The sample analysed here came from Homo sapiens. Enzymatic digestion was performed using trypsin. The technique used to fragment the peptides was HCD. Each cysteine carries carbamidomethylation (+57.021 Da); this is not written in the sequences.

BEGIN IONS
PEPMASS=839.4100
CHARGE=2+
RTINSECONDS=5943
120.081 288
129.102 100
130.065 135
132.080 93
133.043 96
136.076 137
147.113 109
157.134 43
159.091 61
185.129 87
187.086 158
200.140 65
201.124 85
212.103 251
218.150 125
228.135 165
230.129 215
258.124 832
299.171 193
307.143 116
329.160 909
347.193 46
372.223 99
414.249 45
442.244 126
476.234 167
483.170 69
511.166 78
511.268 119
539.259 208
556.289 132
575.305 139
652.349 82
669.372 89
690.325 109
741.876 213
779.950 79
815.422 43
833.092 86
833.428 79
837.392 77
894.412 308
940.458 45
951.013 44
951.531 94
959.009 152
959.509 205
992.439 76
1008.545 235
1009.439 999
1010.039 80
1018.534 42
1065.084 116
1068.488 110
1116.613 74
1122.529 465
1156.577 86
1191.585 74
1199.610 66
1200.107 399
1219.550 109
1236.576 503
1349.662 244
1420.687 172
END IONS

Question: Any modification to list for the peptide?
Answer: Yes; deamidation on N7.

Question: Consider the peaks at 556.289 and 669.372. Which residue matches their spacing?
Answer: Spacing 113.083 -> leucine or isoleucine (L/I), residue mass 113.084.

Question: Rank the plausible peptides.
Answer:
- AWALNLN[+0.9840]GFDVEEAK (0.99)

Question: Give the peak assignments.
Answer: immonium F 120.081 | y1-H2O 129.102 | y1 147.113 | int(AL-CO) 157.134 | immonium W 159.091 | int(AL) 185.129 | y2-H2O 200.140 | y2-NH3 201.124 | y2 218.150 | int(LN) 228.135 | a2 230.129 | b2 258.124 | int(ALN) 299.171 | b3 329.160 | y3 347.193 | a4 414.249 | b4 442.244 | y4 476.234 | b5-NH3 539.259 | b5 556.289 | y5 575.305 | b6-NH3 652.349 | b6 669.372 | y6 690.325 | y7 837.392 | y8 894.412 | y9 1009.439 | y10 1122.529 | y11-NH3 1219.550 | y11 1236.576 | y12 1349.662 | y13 1420.687

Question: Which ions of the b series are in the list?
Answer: b2, b3, b4, b5 and b6.

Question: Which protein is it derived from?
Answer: Cell division cycle protein 20 homolog (CDC20, Q12834), residues 115 to 129.